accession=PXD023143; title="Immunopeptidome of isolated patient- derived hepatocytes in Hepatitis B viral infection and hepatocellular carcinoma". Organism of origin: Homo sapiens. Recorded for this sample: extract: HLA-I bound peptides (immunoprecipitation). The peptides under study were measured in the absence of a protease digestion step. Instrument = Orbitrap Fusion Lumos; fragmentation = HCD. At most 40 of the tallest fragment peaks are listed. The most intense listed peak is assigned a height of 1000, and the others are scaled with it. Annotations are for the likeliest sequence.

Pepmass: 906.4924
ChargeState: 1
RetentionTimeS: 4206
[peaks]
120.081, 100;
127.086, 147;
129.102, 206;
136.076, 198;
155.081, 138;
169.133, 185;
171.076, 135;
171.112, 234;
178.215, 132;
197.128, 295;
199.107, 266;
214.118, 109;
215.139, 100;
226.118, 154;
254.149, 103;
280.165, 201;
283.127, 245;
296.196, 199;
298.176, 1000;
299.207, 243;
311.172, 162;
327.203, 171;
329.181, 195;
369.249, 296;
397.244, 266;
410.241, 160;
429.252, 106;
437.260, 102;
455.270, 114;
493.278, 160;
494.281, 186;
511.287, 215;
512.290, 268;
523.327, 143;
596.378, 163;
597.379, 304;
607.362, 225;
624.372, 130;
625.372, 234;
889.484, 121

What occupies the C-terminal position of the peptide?
Tyrosine (Y).

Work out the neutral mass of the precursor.
The calculation (m/z − 1.00728) × 1 returns 905.485 Da.

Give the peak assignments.
136.076 (immonium Y), 171.112 (a2), 199.107 (b2), 214.118 (internal VGG), 283.127 (y2), 296.196 (internal PVV), 298.176 (b3), 327.203 (internal VGGL), 329.181 (internal GGLT), 369.249 (a4), 397.244 (b4), 410.241 (internal PVVGG), 493.278 (b6-H2O), 511.287 (b6), 523.327 (internal PVVGGL), 596.378 (a7), 624.372 (b7)

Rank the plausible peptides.
1. TPVVGGLTY	99%

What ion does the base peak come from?
m/z 298.176, ion b3, the first 3 residues (TPV), charge 1+.